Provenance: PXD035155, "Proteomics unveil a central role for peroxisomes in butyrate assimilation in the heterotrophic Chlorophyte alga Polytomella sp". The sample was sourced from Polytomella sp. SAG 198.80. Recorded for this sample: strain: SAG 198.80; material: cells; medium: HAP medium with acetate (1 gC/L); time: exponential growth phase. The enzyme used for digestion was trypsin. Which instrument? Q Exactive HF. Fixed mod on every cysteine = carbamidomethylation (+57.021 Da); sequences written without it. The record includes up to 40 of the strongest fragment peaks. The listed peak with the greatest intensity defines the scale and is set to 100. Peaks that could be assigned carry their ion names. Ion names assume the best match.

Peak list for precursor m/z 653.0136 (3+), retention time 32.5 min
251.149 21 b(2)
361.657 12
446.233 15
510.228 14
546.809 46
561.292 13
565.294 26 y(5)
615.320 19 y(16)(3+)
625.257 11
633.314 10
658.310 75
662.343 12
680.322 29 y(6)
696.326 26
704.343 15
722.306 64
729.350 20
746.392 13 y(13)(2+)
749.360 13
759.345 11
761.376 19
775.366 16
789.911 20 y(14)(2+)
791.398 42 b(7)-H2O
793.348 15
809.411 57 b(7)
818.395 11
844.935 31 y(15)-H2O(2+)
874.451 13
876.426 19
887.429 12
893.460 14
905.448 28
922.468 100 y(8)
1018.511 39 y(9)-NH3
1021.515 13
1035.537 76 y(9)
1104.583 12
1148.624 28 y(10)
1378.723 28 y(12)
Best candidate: IHQSITEILNKDFEAAK [very high]
Modified residues: none
Chemical formula: C87H141N23O28
Precursor error: -6.5 ppm
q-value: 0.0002
Order not fixed by the main ion series: T6-E7, N10-K11, F13-K17